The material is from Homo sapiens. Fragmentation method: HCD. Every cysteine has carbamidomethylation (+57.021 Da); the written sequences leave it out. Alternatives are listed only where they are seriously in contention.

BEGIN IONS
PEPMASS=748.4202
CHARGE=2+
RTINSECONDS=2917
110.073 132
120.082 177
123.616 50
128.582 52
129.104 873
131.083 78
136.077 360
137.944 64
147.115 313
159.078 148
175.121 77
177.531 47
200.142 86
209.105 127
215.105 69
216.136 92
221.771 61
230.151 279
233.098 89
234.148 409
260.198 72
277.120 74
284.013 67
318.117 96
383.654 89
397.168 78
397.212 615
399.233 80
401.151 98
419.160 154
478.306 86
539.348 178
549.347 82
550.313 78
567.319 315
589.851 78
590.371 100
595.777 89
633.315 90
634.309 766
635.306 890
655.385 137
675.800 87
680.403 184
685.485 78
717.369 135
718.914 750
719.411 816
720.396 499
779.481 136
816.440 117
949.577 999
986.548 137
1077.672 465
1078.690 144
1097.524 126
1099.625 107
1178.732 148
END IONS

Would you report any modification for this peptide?
Negative.

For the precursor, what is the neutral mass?
Neutral mass = 2 × (m/z − 1.00728) = 1494.826 Da.

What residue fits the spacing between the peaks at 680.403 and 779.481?
The match is valine (V): gap 99.078, residue mass 99.068.

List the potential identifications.
1. ADMTKGLVLGIYSK 99%

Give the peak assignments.
147.115 (y1), 234.148 (y2), 397.212 (y3), 567.319 (y5), 680.403 (y6), 779.481 (y7), 949.577 (y9), 1077.672 (y10), 539.348 (y10^2), 1178.732 (y11), 589.851 (y11^2), 655.385 (y12^2), 318.117 (b3), 419.160 (b4), 717.369 (b7), 816.440 (b8), 986.548 (b10), 1099.625 (b11), 550.313 (b11^2), 129.104 (y1-18), 216.136 (y2-18), 401.151 (b4-18), 159.078 (a2), 230.151 (int(TK)), 233.098 (int(MT)), 136.077 (imm(Y))